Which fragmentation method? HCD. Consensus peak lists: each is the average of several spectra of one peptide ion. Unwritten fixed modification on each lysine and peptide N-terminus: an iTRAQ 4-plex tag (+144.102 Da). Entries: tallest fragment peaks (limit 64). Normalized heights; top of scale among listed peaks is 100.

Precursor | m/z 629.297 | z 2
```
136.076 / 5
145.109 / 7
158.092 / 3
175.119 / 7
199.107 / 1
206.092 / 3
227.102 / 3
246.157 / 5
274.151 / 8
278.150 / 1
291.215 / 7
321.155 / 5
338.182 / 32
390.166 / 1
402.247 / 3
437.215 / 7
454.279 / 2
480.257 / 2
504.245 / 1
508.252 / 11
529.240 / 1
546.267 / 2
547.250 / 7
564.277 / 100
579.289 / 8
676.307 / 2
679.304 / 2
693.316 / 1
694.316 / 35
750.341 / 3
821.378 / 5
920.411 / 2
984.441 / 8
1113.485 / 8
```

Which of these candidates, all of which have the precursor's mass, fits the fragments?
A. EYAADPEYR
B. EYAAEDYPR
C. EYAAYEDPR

Which one? A, EYAADPEYR. b and y ions with a match: 13 for A, 9 for B and 9 for C.

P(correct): 0.99
Fragment matches: 136.076: Y immonium, 145.109: whole tag, 158.092: y1-NH3, 175.119: y1, 199.107: PE-CO internal, 227.102: PE internal, 246.157: a1, 274.151: b1, 321.155: y2-NH3, 338.182: y2, 390.166: PEY internal, 437.215: b2, 480.257: a3, 508.252: b3, 546.267: y4-H2O, 547.250: y4-NH3, 564.277: y4, 579.289: b4, 676.307: b5-H2O, 679.304: y5, 694.316: b5, 750.341: y6, 821.378: y7, 920.411: b7, 984.441: y8